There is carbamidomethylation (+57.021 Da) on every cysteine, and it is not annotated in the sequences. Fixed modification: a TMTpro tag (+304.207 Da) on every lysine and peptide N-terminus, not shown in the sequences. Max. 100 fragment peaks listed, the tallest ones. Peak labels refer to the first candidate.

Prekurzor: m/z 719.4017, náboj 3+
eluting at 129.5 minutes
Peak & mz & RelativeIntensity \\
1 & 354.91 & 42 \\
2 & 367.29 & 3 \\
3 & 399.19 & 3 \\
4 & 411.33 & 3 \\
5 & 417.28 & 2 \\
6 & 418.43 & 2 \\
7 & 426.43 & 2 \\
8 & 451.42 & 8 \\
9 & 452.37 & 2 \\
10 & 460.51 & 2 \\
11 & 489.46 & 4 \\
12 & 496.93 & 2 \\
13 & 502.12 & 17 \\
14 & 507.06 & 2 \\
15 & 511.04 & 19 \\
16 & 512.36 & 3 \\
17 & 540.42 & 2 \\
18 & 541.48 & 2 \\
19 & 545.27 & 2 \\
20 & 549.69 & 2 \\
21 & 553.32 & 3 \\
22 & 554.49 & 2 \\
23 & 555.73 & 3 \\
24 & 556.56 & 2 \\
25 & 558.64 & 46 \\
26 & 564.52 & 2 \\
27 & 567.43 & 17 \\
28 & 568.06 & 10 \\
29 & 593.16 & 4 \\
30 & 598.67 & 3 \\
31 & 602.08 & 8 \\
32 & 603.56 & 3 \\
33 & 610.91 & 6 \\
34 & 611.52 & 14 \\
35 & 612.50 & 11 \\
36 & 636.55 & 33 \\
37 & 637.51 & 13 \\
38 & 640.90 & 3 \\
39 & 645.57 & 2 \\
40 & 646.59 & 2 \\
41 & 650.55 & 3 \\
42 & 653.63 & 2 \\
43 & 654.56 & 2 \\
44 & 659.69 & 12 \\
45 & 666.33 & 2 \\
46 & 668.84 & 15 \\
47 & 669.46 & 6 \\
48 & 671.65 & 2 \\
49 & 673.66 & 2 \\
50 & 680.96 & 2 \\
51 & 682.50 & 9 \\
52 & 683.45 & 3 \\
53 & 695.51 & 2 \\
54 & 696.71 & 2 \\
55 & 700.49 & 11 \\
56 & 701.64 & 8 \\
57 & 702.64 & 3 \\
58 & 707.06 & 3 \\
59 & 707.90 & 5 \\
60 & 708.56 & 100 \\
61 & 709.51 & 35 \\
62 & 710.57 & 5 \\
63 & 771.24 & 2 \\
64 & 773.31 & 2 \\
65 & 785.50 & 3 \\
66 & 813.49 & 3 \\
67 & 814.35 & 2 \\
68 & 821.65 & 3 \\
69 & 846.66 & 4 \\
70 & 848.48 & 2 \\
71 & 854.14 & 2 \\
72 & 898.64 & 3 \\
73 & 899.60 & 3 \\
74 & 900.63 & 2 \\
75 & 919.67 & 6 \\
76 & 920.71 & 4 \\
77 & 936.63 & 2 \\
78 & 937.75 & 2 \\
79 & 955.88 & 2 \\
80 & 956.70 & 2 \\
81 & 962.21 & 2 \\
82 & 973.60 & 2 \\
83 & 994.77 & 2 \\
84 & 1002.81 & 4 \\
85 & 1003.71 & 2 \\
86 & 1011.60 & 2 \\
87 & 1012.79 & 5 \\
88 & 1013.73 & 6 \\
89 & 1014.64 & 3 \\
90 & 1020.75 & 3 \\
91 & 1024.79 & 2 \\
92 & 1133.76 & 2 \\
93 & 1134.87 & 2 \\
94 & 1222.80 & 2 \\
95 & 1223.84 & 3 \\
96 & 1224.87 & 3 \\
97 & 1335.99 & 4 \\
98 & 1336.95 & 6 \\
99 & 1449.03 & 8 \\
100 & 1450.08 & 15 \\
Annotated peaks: 451.42 y1 +K; 611.52 y2 +C; 708.56 y3 +P; 354.91 y3++; 821.65 y4 +I; 512.36 y6++ +SD; 489.46 b2 +LA; 636.55 b3 +F; 919.67 b6 +PGE; 1020.75 b7 +T; 511.04 b7++; 1133.76 b8 +L; 567.43 b8++; 668.84 b10++ +SD; 1449.03 b11 +I; 502.12 b7-H2O++; 558.64 b8-H2O++; 602.08 b9-H2O++; 659.69 b10-H2O++; 452.37 y1 13C; 637.51 b3 13C; 709.51 y3 13C; 920.71 b6 13C
First choice: LAFPGETLSDIPCK, 99%
Modifications: only the fixed ones
Cleavages seen: 9 of 13
Source protein: Chromatin assembly factor 1 subunit A (CHAF1A, Q13111)
Taxon: Homo sapiens
Neutral mass: 2155.183 Da

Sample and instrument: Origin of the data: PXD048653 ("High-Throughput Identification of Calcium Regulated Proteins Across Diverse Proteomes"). Organism: Homo sapiens. Sample details: strain: HEK293T; material: cell lysate, soluble fraction after heating; treatment: thermal gradient 42-62 °C (PISA). The protease used was trypsin. Acquisition: CID on Orbitrap Eclipse. Low-resolution MS/MS; allow 0.5 m/z on fragment masses.